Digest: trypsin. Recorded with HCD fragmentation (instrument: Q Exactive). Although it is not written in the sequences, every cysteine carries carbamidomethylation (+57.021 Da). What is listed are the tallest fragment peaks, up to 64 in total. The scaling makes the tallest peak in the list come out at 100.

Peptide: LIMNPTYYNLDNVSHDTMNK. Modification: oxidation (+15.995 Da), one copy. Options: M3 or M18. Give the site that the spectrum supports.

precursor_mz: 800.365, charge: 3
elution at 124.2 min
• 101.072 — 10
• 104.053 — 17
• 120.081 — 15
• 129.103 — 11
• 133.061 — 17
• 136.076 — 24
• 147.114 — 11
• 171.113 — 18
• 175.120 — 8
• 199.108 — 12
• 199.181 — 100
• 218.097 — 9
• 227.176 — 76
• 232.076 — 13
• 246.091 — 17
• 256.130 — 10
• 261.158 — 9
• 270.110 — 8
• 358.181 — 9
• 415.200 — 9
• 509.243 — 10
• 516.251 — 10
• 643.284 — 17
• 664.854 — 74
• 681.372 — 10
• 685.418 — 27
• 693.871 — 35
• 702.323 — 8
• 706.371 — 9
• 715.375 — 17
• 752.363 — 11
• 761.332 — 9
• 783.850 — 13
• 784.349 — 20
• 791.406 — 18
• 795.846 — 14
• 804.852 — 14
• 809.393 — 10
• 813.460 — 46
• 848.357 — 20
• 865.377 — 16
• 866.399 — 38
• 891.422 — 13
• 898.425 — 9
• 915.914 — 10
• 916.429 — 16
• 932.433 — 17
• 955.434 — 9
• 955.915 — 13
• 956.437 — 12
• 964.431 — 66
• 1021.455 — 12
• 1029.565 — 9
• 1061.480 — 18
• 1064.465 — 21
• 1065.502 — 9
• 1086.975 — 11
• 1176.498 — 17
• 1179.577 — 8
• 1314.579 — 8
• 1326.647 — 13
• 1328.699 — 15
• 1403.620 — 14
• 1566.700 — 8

A fit to y(7) at 848.357, y(16)^2 at 964.431 and y(10) at 1176.498 is obtained with M18 and not with M3. So it is M18: LIMNPTYYNLDNVSHDTM(ox)NK.

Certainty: 0.90
Peak annotations:
* 199.181 = a(2)
* 227.176 = b(2)
* 964.431 = y(16)^2
* 136.076 = immonium Y
* 848.357 = y(7)
* 784.349 = y(13)^2 isotope
* 171.113 = int. PT-28
* 1061.480 = y(9)
* 104.053 = immonium M
* 246.091 = int. MN
* 932.433 = y(16)-64^2
* 1176.498 = y(10)
* 865.377 = y(14)^2
* 1403.620 = y(12)
* 783.850 = y(13)^2
* 955.915 = y(16)-17^2
* 199.108 = int. PT
* 1021.455 = y(17)^2
* 147.114 = y(1)
* 129.103 = y(1)-18
* 1086.975 = y(18)^2
* 752.363 = int. PTYYNL
* 509.243 = y(4)
* 915.914 = y(15)^2
* 955.434 = y(16)-18^2
* 761.332 = y(6)
* 218.097 = int. MN-28
* 261.158 = y(2)
* 1566.700 = y(13)
* 702.323 = y(12)^2